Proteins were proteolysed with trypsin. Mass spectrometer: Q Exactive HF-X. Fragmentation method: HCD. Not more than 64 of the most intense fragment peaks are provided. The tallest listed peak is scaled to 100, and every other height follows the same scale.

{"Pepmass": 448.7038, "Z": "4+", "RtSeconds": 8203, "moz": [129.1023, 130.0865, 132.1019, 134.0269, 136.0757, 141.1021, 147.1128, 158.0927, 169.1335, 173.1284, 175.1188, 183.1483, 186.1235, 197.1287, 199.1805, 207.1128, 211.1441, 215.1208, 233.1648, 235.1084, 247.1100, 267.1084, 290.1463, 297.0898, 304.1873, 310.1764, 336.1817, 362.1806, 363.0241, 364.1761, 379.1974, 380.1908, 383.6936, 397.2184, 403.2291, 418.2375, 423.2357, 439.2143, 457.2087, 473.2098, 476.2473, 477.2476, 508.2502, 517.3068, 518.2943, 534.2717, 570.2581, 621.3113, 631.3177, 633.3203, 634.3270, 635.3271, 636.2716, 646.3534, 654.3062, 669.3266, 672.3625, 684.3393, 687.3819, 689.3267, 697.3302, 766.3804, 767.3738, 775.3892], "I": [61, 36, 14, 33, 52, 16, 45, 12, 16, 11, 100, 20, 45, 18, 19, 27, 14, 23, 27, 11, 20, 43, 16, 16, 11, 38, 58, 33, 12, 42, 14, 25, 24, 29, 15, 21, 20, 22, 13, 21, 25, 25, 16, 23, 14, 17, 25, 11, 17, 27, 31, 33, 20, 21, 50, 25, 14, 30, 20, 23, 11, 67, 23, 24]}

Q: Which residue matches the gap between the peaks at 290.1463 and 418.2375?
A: Delta = 128.0912; match: lysine (K) (residue mass 128.0950).

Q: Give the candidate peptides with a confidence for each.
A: HELQANC[Carboxymethyl]YEEVKDR
Assignment confidence: confident, 99%

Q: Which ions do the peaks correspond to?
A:
175.1188 y(1) +R
290.1463 y(2) +D
418.2375 y(3) +K
517.3068 y(4) +V
646.3534 y(5) +E
775.3892 y(6) +E
267.1084 b(2) +HE
380.1908 b(3) +L
508.2502 b(4) +Q
158.0927 y(1)-NH3
379.1974 y(6)-H2O(2+)
362.1806 b(3)-H2O
136.0757 immonium Y
Probable second peptide in the scan: MPVMEYK/2 at m/z 449.21, with y(1) 147.1128, y(2) 310.1764, y(3) 439.2143, y(4) 570.2581, y(5) 669.3266, y(6) 766.3804